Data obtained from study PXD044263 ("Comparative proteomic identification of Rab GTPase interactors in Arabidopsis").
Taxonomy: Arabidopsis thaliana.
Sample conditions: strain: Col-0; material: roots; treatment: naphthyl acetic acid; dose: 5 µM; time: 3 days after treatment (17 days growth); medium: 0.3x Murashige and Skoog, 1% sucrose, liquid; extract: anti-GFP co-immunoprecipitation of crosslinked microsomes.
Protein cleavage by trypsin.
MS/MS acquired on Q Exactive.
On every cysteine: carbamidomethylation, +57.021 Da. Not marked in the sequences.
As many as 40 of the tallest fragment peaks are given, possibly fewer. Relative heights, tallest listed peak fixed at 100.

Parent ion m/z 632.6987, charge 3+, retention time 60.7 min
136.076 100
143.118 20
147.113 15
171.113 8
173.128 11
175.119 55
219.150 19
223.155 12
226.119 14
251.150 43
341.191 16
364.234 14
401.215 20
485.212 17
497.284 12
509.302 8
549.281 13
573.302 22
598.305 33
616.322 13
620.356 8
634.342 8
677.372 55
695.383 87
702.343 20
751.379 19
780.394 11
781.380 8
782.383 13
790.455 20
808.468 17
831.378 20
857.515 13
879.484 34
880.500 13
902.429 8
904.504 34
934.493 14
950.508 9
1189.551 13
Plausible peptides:
1. LHLAGQGINLALPTGVGHK | very strong, 99%
Modifications: none | Calculated monoisotopic mass: 1895.0741 Da | Precursor error: +0.1 ppm | Matched intensity: 40% | Bonds covered: 12 of 18 | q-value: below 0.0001 | Residues the ladder does not order: L1-H2, A4-Q6, P13-T14, G15-V16, G17-H18
Identified fragments: {"y1+": 147.11, "a2+": 223.16, "b2+": 251.15, "y3+": 341.19, "b3+": 364.23, "y5+": 497.28, "b10++": 509.30, "PTGVGH internal": 549.28, "b6+": 620.36, "b7+": 677.37, "y7+": 695.38, "b8+": 790.46, "y8+": 808.47, "b9+": 904.50}